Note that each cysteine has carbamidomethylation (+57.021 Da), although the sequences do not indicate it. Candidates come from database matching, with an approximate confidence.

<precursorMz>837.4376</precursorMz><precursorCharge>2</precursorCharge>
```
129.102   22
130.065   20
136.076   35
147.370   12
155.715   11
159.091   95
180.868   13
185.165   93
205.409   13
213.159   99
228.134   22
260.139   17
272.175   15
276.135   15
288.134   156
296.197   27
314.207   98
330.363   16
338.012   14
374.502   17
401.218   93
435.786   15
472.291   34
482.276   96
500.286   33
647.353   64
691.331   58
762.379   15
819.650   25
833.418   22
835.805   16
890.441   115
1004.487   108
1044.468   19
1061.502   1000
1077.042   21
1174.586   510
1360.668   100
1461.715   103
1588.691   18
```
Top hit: VITWIGNGADVLMER
Match probability: 99%
Calculated monoisotopic mass: 1672.8607 Da; Error: -0.0 ppm; Backbone bonds with an ion: 9 of 14; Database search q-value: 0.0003; Measured neutral mass: 1672.861 Da; Order not fixed by the main ion series: V1-I2, V11-R15
Assigned peaks:
```
129.102   22 none
130.065   20 none
136.076   35 none
147.370   12 none
155.715   11 none
159.091   95 immonium W
180.868   13 none
185.165   93 a2
205.409   13 none
213.159   99 b2
228.134   22 none
260.139   17 internal TW-CO
272.175   15 none
276.135   15 none
288.134   156 internal TW
296.197   27 b3-H2O
314.207   98 b3
330.363   16 none
338.012   14 none
374.502   17 none
401.218   93 internal ITW
435.786   15 none
472.291   34 a4
482.276   96 b4-H2O
500.286   33 b4
647.353   64 y5
691.331   58 none
762.379   15 y6
819.650   25 none
833.418   22 y7
835.805   16 none
890.441   115 y8
1004.487   108 y9
1044.468   19 y10-NH3
1061.502   1000 y10
1077.042   21 none
1174.586   510 y11
1360.668   100 y12
1461.715   103 y13
1588.691   18 none
```

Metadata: Digested with trypsin. Acquired on Orbitrap Fusion Lumos. These are deconvoluted peaks, so an ion of higher charge, the precursor included, can appear at its 1+ m/z.